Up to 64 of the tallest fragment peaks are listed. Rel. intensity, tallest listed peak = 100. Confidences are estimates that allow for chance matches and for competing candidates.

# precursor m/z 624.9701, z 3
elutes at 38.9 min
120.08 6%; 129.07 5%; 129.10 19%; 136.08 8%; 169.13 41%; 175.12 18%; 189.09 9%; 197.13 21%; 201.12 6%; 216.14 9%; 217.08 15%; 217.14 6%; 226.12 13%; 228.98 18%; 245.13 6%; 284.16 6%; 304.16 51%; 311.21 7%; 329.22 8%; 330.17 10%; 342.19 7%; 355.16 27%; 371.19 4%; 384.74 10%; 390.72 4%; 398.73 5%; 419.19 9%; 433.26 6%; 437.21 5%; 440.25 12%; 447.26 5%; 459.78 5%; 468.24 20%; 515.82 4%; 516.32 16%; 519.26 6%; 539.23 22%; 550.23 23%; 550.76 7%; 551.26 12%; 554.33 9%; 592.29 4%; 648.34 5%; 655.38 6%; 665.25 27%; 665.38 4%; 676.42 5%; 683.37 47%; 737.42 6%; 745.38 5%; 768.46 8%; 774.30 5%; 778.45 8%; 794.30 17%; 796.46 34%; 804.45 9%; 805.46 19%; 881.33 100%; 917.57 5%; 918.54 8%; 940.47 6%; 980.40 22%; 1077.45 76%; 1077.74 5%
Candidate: SKLPQEIPVSEDMDER
Estimated confidence: confident, 99%
Mass error: -2.7 ppm
Intensity explained: 73%
Bonds covered: 13 of 15
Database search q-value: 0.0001
Precursor neutral mass: 1871.888 Da
Assigned peaks: 881.33 = y7, 1077.45 = y9, 304.16 = y2, 683.37 = b6, 169.13 = PV-CO internal, 796.46 = b7, 665.25 = y5, 355.16 = PQE internal, 550.23 = y4, 980.40 = y8, 539.23 = y9²⁺, 197.13 = PV internal, 468.24 = LPQE internal, 175.12 = y1, 794.30 = y6, 217.08 = SE internal, 226.12 = PQ internal, 419.19 = y3, 554.33 = b5, 216.14 = b2, 189.09 = SE-CO internal, 778.45 = b7-H2O, 329.22 = b3, 768.46 = a7, 342.19 = b6²⁺, 311.21 = b3-H2O, 284.16 = PVS internal, 655.38 = a6, 447.26 = b8²⁺, 398.73 = b7²⁺, 371.19 = QEI internal

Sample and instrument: The digesting enzyme was trypsin. The measurements used Orbitrap Exploris 480 as the mass spectrometer and HCD for fragmentation.